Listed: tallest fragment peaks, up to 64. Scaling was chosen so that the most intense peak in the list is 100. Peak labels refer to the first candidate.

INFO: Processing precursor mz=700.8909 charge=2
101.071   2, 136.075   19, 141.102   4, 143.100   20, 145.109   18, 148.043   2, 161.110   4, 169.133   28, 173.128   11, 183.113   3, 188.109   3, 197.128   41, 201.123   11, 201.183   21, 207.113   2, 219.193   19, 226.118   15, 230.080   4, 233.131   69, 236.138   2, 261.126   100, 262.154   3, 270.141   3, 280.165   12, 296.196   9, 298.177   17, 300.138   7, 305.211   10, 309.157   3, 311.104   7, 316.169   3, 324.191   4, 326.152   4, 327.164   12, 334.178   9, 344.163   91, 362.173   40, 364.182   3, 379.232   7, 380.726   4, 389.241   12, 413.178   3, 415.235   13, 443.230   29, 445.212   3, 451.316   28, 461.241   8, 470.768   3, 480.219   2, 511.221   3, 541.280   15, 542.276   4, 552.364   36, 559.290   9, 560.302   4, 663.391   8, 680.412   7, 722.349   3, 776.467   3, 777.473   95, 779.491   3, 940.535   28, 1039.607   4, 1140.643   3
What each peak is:
  101.071 Imm-Q
  136.075 Imm-Y
  173.128 internal TV-CO
  183.113 internal TV-H2O
  197.128 b2-CH4SO
  201.123 internal TV
  226.118 internal PQ
  233.131 a2
  261.126 b2
  298.177 b3-CH4SO
  305.211 cleaved tag
  309.157 internal PQT-H2O
  327.164 internal PQT
  334.178 a3
  344.163 b3-H2O
  362.173 b3
  364.182 internal TVY
  380.726 y4-NH3^2
  389.241 y4^2
  443.230 b4-H2O
  451.316 y1
  461.241 b4
  470.768 y5^2
  552.364 y2
  560.302 b5-CH4SO
  663.391 y3-NH3
  777.473 y4
  940.535 y5
  1039.607 y6
  1140.643 y7
Peptide call: M[Oxidation]LTVYPQTK[iTRAQ8plex]
Confidence: confident, 99%
Calculated monoisotopic mass: 1399.7688 Da; Mass error: -1.1 ppm; Share of listed intensity explained: 74%; Bonds covered: 6 of 8; Precursor neutral mass: 1399.767 Da

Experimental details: The specimen is from Ctenopharyngodon idella. The digesting enzyme was trypsin. Note that the instrument was Q Exactive.